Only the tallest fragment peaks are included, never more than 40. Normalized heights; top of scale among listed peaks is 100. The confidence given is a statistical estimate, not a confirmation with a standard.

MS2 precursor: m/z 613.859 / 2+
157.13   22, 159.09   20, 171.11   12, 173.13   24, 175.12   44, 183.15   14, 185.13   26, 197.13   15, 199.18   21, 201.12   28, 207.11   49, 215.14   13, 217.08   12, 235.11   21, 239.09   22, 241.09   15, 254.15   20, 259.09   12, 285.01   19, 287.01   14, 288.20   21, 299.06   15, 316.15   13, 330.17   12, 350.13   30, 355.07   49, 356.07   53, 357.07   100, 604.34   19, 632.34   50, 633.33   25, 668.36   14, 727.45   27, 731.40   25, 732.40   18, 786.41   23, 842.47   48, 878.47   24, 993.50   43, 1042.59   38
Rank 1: IASIDIGSPVVR
How sure: very likely
PTMs: none | Chemical formula: C54H95N15O17 | Calculated mass: 1225.7030 Da | Matched intensity: 22% | Backbone bonds with an ion: 4 of 11 | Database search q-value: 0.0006 | Measured neutral mass: 1225.703 Da | Order not fixed by the main ion series: I1-A2, S3-I4, I6-V11
Peak identities:
y8: 842.47
y1: 175.12
y10: 1042.59
y7: 727.45
b2: 185.13
a2: 157.13
b3-H2O: 254.15
SID internal: 316.15
Likely co-fragmented peptide: AYDFVSQEIR, 2+, precursor 614.30. Ions: b2 235.11, y2 288.20, b3 350.13, y5 632.34, y6 731.40, y7 878.47, y8 993.50

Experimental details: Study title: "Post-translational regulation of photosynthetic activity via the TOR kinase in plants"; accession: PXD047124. The origin of the sample is Nicotiana benthamiana. Experimental condition: material: leaf; treatment: biotin labelling; time: 2 h; extract: streptavidin enrichment of biotinylated proteins. Digest: trypsin. Fragmentation by HCD; spectra measured on Q Exactive.